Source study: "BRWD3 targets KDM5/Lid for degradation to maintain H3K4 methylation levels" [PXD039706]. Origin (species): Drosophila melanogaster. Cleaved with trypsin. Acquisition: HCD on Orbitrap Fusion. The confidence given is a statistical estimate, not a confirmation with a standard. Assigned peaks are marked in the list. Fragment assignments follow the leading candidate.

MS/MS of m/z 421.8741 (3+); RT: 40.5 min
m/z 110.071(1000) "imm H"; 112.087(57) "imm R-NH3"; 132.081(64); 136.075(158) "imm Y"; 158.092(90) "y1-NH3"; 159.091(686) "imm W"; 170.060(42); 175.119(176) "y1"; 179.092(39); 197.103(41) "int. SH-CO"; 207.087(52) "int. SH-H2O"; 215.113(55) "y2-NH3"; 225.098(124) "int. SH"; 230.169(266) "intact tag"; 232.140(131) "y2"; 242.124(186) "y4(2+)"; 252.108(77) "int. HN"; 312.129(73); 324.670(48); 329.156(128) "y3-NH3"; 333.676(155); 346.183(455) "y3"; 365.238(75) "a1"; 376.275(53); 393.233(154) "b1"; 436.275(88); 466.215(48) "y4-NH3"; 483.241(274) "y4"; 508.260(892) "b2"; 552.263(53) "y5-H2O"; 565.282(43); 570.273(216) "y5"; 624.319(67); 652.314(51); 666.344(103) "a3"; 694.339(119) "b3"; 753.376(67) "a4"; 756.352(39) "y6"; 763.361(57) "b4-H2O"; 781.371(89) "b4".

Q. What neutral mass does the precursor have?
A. The m/z less the proton mass (1.00728), all multiplied by 3, is 1262.600 Da.

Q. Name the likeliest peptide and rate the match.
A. [+229.1629]-YDWSHNGR
Conf.: 0.99
Other candidates: none

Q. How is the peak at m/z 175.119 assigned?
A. m/z 175.119 is assigned as y1, that is, the last residue (R), charge 1+.

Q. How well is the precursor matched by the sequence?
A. Error in ppm: +0.7 (calculated m/z 421.8738).

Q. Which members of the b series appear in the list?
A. b1, b2, b3 and b4.